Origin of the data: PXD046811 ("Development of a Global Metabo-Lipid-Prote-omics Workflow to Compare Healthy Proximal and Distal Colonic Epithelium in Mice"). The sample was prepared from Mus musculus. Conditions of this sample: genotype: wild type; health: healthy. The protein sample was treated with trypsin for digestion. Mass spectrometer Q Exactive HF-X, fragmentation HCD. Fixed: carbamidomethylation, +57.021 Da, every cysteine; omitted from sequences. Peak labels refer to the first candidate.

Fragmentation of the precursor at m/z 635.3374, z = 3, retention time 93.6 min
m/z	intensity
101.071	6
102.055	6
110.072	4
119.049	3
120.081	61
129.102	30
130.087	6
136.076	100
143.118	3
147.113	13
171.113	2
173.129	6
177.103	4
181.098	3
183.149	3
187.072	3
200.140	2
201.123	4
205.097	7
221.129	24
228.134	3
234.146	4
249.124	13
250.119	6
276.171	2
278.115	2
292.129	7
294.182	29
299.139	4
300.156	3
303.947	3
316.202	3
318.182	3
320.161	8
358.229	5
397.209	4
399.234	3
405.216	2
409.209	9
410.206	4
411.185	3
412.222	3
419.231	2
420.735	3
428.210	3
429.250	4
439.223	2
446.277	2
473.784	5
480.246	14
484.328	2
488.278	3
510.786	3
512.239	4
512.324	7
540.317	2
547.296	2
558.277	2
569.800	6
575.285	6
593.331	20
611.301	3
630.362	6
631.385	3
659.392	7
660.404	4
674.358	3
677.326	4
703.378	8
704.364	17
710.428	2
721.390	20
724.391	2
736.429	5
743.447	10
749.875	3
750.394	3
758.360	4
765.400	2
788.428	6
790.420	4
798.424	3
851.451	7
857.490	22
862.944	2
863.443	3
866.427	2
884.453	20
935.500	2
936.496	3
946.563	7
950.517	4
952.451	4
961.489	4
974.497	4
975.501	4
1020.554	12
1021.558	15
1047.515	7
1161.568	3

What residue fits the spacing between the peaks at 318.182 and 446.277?
Observed 128.095, residue mass 128.095, matched to lysine (K).

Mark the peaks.
147.11: y1 +K
294.18: y2 +F
409.21: y3 +D
480.25: y4 +A
593.33: y5 +L
721.39: y6 +Q
884.45: y7 +Y
1047.52: y8 +Y
1161.57: y9 +N
205.10: b2 +FG
318.18: b3 +I
446.28: b4 +K
630.36: b6 +PS
743.45: b7 +I
857.49: b8 +N
429.25: b8(2+)
1020.55: b9 +Y
510.79: b9(2+)
129.10: y1-18
130.09: y1-17
276.17: y2-18
703.38: y6-18
704.36: y6-17
420.74: b8-17(2+)
177.10: a2
143.12: internal GI-28
171.11: internal GI
173.13: internal SI-28
187.07: internal AD
200.14: internal IN-28
201.12: internal SI
228.13: internal IN
250.12: internal NY-28
278.12: internal NY
292.13: internal YQ
300.16: internal LAD
405.22: internal YQL
412.22: internal PSIN
575.29: internal PSINY
101.07: immonium Q
120.08: immonium F
136.08: immonium Y

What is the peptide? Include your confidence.
FGIKPSINYYQLADFK (confident)

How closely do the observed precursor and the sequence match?
Calculation gives m/z 635.3366, hence an error of +1.3 ppm.

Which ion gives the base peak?
m/z 136.076 is assigned as immonium Y, that is, the immonium ion of tyrosine.

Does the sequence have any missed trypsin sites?
No site was missed.